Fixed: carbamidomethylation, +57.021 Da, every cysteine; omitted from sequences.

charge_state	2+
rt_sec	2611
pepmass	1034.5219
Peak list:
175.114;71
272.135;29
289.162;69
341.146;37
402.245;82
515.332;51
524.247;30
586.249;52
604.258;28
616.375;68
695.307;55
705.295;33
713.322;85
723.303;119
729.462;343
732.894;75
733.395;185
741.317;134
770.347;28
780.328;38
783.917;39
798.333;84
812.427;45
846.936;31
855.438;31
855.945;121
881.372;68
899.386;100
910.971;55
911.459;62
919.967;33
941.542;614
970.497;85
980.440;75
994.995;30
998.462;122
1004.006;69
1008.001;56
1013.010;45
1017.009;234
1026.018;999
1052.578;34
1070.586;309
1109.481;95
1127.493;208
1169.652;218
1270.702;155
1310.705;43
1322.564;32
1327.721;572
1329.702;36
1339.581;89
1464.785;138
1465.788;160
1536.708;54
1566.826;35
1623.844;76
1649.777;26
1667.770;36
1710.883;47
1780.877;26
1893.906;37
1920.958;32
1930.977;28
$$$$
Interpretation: ETQSGTHGTVEPDLTIINR
Estimated confidence: 0.99
Other possibilities: none close
Calculated monoisotopic mass: 2067.0233 Da | Error: +2.9 ppm | Cleavages seen: 13 of 18 | Protein match: NADP-dependent oxidoreductase domain-containing protein (SMACR_07934, A0A8S8ZDH5) | Neutral mass: 2067.029 Da
Interpreted peaks:
  272.135 y2-NH3
  289.162 y2
  341.146 b3-H2O
  402.245 y3
  515.332 y4
  586.249 b6-H2O
  604.258 b6
  616.375 y5
  713.322 a7
  723.303 b7-H2O
  729.462 y6
  732.894 y13 2+
  741.317 b7
  770.347 a8
  780.328 b8-H2O
  798.333 b8
  846.936 y16-NH3 2+
  855.438 y16 2+
  881.372 b9-H2O
  899.386 b9
  910.971 y17-NH3 2+
  941.542 y8
  980.440 b10-H2O
  998.462 b10
  1052.578 y9-H2O
  1070.586 y9
  1109.481 b11-H2O
  1127.493 b11
  1169.652 y10
  1270.702 y11
  1310.705 y12-NH3
  1322.564 b13-NH3
  1327.721 y12
  1339.581 b13
  1464.785 y13
  1465.788 y13 13C
  1649.777 b16-NH3
  1893.906 b18
  1920.958 y18-H2O

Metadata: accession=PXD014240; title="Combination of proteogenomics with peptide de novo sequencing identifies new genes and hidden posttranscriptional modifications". Source species: Sordaria macrospora. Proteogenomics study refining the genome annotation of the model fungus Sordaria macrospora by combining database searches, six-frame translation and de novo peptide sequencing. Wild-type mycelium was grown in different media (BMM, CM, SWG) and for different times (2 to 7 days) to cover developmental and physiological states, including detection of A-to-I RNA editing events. Sample details: strain: R19027 (wild type); genotype: wild type; genome: PRJNA391581; material: mycelium; time: 7 days; medium: BMM liquid medium; method: trypsin digestion, pH 8. The digesting enzyme was trypsin.